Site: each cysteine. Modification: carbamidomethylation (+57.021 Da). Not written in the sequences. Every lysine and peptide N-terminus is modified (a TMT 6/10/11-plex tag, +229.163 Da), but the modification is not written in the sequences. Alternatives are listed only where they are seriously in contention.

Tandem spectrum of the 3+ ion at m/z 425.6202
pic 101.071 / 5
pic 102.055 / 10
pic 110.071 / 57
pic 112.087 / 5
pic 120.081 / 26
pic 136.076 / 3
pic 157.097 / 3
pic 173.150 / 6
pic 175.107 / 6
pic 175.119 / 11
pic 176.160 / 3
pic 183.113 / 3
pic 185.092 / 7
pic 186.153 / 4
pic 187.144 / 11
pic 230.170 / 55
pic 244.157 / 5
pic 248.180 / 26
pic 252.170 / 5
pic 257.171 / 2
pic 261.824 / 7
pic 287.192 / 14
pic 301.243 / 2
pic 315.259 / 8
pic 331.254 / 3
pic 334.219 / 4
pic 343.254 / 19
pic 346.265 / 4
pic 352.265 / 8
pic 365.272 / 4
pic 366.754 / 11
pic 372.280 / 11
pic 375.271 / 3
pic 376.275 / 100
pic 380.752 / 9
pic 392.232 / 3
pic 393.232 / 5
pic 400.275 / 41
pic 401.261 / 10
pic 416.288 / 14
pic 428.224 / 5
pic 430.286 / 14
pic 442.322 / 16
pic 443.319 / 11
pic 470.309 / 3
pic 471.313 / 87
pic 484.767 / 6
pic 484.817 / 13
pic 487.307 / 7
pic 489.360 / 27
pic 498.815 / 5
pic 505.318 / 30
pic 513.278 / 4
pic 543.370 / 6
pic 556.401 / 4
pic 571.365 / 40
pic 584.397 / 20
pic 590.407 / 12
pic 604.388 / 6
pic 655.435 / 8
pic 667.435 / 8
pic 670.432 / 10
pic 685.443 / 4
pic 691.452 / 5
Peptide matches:
  GIAITTIK (99%)
PTMs: only the fixed ones; Formula: C53[13C]8H109N11[15N]2O15; Precursor error: +1.0 ppm; Backbone bonds with an ion: 7 of 7; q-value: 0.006; Taxon: Oreochromis niloticus; Observed mass: 1273.839 Da; Stretches of unproven order: none
Peaks accounted for:
  376.275 y_1
  489.360 y_2
  590.407 y_3
  691.452 y_4
  287.192 b_1
  400.275 b_2
  471.313 b_3
  584.397 b_4
  685.443 b_5
  667.435 b_5-H2O
  372.280 a_2
  443.319 a_3
  556.401 a_4
  230.170 whole tag

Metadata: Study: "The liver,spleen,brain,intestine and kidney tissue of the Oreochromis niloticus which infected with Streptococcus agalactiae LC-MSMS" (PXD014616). The specimen is from Oreochromis niloticus niloticus. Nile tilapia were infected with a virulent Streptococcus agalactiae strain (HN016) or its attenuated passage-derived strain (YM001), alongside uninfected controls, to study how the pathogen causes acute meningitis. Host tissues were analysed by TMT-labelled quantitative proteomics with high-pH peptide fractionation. The sample: fraction: 10. Cleaved with trypsin. Precursors were fragmented using HCD; instrument: Q Exactive.